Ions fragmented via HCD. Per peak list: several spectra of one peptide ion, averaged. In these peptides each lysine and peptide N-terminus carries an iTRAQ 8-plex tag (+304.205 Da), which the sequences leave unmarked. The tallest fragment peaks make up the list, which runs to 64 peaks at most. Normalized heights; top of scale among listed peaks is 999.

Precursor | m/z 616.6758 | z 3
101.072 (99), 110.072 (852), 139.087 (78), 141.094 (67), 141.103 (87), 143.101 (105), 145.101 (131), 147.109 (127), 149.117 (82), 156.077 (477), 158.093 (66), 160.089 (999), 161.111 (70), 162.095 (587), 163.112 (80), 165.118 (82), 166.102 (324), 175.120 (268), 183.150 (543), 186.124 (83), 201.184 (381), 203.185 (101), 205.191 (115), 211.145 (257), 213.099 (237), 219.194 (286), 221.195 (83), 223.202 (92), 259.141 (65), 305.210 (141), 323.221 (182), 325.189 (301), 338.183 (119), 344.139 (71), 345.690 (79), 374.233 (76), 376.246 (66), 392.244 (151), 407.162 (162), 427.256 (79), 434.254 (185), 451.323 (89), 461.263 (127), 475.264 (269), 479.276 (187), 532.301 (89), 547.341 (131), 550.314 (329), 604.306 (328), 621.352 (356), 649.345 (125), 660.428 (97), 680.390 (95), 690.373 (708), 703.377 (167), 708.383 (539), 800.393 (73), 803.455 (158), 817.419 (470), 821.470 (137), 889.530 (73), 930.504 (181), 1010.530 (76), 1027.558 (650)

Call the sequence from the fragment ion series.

The precursor ion at m/z 616.6758 carries charge 3+, so its neutral mass is 1847.006 Da.

Beginning at water plus a proton (19.018), read the y ions from the C-terminus:
y1 175.120: +156.102 = R
y 475.264: +300.144 = a stretch of undetermined residues
y 604.306: +129.042 = E
y 703.377: +99.071 = V
y 817.419: +114.042 = N
y 930.504: +113.085 = L/I
y 1027.558: +97.054 = P
Subtract the last y ion from the whole peptide (MH+): 820.45 = a stretch of undetermined residues

b ions read from the N-terminal end; the starting point is a proton (1.007):
b1 392.244: +391.237 = S with the terminal +304.21
b2 479.276: +87.032 = S
b3 550.314: +71.038 = A
b4 621.352: +71.038 = A
b5 708.383: +87.031 = S
b6 821.470: +113.087 = L/I

So far the sequence reads SSAASLPLNVE(300.144 Da)R, with masses in place of the unread parts. I and L are not distinguished.

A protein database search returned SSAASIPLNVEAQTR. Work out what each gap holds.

300.144 = AQT (calculated 300.143)
The whole peptide comes to 1847.006 Da, against 1847.006 measured.

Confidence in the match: secure, 99%
Peak assignments: 101.072 [imm. Q]; 158.093 [y1-NH3+]; 175.120 [y1+]; 259.141 [y2-NH3+]; 305.210 [tag ion]; 325.189 [PLN internal]; 392.244 [b1+]; 461.263 [b2-H2O+]; 475.264 [y4+]; 479.276 [b2+]; 532.301 [b3-H2O+]; 550.314 [b3+]; 604.306 [y5+]; 621.352 [b4+]; 680.390 [a5+]; 690.373 [b5-H2O+]; 703.377 [y6+]; 708.383 [b5+]; 800.393 [y7-NH3+]; 803.455 [b6-H2O+]; 817.419 [y7+]; 821.470 [b6+]; 930.504 [y8+]; 1010.530 [y9-NH3+]; 1027.558 [y9+]